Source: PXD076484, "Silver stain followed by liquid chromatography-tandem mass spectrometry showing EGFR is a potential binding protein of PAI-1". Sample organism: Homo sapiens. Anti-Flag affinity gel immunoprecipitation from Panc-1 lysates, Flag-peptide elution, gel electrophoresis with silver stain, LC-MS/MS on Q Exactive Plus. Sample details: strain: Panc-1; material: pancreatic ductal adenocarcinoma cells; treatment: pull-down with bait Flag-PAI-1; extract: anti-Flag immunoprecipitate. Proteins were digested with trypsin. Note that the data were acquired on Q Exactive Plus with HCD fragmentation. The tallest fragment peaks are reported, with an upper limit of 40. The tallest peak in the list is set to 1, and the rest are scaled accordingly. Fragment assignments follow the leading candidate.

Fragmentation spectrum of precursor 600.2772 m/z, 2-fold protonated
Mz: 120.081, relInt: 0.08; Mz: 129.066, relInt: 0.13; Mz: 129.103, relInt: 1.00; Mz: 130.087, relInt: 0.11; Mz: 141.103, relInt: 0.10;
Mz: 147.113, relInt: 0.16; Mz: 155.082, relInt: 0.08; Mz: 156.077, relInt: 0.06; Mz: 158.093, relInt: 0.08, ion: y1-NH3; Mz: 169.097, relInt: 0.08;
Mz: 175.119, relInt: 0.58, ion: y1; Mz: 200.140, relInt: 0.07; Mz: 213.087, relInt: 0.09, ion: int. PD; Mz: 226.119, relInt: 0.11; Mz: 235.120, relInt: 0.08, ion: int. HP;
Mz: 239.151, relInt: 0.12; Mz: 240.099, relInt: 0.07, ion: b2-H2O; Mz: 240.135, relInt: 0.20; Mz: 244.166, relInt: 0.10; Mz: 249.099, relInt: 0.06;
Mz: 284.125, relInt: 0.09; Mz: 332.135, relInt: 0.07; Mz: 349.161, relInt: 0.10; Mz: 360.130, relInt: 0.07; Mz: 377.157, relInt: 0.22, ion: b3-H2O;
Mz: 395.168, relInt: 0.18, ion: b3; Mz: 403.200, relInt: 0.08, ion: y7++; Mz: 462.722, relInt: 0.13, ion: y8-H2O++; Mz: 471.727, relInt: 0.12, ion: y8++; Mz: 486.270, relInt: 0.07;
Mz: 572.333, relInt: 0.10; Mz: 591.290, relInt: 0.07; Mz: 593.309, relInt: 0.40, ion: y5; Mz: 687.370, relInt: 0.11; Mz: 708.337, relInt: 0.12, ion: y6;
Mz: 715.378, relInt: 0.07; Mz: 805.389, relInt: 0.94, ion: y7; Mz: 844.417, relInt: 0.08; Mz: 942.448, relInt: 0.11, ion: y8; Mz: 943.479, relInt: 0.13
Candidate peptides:
1. EQHPDMSVTR | 0.99
Elemental formula: C48H78N16O18S
Matched intensity: 48%
Residues whose order the peaks leave open: E1-Q2, M6-T9